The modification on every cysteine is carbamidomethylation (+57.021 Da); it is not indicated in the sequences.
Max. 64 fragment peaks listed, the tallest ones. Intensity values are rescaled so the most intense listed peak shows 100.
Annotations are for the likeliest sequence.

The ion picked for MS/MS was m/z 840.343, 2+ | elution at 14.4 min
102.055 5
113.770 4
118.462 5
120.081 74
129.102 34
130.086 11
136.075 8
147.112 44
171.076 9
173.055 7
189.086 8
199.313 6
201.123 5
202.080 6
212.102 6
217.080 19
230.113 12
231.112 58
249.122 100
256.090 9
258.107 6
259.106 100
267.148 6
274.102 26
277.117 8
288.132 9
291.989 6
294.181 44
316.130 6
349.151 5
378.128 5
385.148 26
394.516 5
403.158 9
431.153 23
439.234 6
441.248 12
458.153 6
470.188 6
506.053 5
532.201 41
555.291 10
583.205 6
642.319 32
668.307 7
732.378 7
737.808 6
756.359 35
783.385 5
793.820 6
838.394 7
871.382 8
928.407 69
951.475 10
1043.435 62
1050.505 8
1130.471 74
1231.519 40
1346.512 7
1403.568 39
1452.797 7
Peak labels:
- y1 +K, 147.112
- y2 +F, 294.181
- y3 +F, 441.248
- y4 +N, 555.291
- y5 +S, 642.319
- y6 +N, 756.359
- y7 +D, 871.382
- y8 +G, 928.407
- y9 +D, 1043.435
- y10 +S, 1130.471
- y11 +T, 1231.519
- y13 +GD, 1403.568
- b2 +EF, 277.117
- y1-H2O, 129.102
- y1-NH3, 130.086
- b2-H2O, 259.106
- b3-H2O, 316.130
- b4-H2O, 431.153
- b5-H2O, 532.201
- a1, 102.055
- a2, 249.122
- internal TS-H2O, 171.076
- internal GD, 173.055
- internal TS, 189.086
- internal NS, 202.080
- internal DT, 217.080
- internal GDT-H2O, 256.090
- internal GDT, 274.102
- internal SNF, 349.151
- immonium F, 120.081
Top candidate: EFGDTSDGDNSNFFK (99%)
Modifications: none
Elemental formula: C72H98N18O29
Calculated monoisotopic mass: 1678.6747 Da
Order not fixed by the main ion series: E1-F2, G3-D4

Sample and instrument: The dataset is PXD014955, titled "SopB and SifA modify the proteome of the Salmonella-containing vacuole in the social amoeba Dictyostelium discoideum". Species listed for the study: Dictyostelium discoideum and Salmonella enterica subsp. enterica serovar Typhimurium str. 14028S. Sample conditions: fraction: gel slice 2. The digestion used trypsin. Note that the data were acquired on Q Exactive with HCD fragmentation.